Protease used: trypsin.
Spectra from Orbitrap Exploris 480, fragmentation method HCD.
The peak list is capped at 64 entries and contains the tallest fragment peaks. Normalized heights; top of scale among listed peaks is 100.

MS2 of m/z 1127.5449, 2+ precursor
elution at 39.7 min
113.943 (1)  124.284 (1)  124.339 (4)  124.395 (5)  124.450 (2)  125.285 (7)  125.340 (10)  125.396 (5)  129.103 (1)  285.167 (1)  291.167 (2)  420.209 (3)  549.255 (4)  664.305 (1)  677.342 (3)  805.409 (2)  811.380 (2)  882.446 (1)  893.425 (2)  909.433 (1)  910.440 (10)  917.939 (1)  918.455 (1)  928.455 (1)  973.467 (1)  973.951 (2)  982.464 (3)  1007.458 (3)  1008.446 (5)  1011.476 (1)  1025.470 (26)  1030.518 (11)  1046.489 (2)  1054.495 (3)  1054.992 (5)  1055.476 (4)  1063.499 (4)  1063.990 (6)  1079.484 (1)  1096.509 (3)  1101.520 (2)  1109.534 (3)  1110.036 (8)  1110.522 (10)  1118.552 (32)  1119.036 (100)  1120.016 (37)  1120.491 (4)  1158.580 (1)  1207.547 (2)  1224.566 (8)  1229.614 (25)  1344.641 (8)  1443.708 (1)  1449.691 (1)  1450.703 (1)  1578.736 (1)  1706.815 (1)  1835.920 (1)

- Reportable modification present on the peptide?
  Modifications to report: none.

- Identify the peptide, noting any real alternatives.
  QRESYFVDAQPQQKEEGSK - almost certain, 99%

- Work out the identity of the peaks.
    129.103 y1-H2O
  285.167 b2
  291.167 y3
  420.209 y4
  549.255 y5
  664.305 b5
  677.342 y6
  805.409 y7
  811.380 b6
  882.446 a7
  893.425 b7-NH3
  909.433 b15-NH3^2
  910.440 b7
  917.939 b15^2
  973.467 b16-H2O^2
  973.951 b16-NH3^2
  982.464 b16^2
  1007.458 b8-H2O
  1008.446 b8-NH3
  1025.470 b8
  1030.518 y9
  1054.495 b18^2
  1054.992 y18-NH3^2
  1079.484 b9-NH3
  1096.509 b9
  1119.036 precursor-NH3^2
  1158.580 y10
  1207.547 b10-NH3
  1224.566 b10
  1229.614 y11
  1344.641 y12
  1443.708 y13
  1449.691 b12
  1450.703 b12 M+1

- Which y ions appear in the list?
  y3, y4, y5, y6, y7, y9, y10, y11, y12 and y13.

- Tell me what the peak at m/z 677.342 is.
  What appears at m/z 677.342 is y6, namely the last 6 residues (KEEGSK), charge 1+.